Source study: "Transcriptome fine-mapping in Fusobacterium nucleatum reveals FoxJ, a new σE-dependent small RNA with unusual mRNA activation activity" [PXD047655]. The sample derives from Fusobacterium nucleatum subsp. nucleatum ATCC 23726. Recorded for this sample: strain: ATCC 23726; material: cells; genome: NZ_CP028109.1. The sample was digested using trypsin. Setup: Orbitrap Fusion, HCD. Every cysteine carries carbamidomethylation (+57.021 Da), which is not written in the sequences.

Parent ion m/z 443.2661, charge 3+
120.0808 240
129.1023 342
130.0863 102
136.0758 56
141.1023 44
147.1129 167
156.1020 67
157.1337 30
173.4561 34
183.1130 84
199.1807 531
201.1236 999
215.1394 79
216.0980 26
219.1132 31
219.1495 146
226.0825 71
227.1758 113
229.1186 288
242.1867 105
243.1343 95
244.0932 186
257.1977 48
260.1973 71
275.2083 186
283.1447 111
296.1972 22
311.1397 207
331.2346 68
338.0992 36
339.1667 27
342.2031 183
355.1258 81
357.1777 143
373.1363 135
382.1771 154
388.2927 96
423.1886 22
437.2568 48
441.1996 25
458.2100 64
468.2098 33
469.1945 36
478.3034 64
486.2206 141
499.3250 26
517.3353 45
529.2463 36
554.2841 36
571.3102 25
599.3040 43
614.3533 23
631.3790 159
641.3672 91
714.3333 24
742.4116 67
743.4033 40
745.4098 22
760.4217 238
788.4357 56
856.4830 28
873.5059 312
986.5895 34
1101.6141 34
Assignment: LLDILENELKK
Assignment confidence: secure, 99%
Modifications: none
Chemical formula: C60H106N14O19
Calculated monoisotopic mass: 1326.7759 Da
Matched intensity: 46%
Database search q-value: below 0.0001
Protein match: Oligopeptidase F (pepF, D5REC7)
Protein positions: 586-596
Species: Fusobacterium nucleatum
Order taken from the database: none
Fragment annotation: y1 +K = 147.11 | y2 +K = 275.21 | y3 +L = 388.29 | y4 +E = 517.34 | y5 +N = 631.38 | y6 +E = 760.42 | y7 +L = 873.51 | y7++ = 437.26 | y8 +I = 986.59 | y9 +D = 1101.61 | b2 +LL = 227.18 | b3 +D = 342.20 | y1-H2O = 129.10 | y1-NH3 = 130.09 | y2-H2O = 257.20 | y4-H2O = 499.33 | y5-NH3 = 614.35 | y6-H2O = 742.41 | y7-NH3 = 856.48 | a2 = 199.18 | internal-LEN-H2O = 339.17 | internal-ENE-H2O = 355.13 | internal-LEN = 357.18 | internal-ENE = 373.14 | internal-LENE = 486.22
Probably co-isolated: VFYFAIK/2 at m/z 444.26, with y2 = 260.20 | y3 = 331.23 | y4 = 478.30 | y5 = 641.37 | y6 = 788.44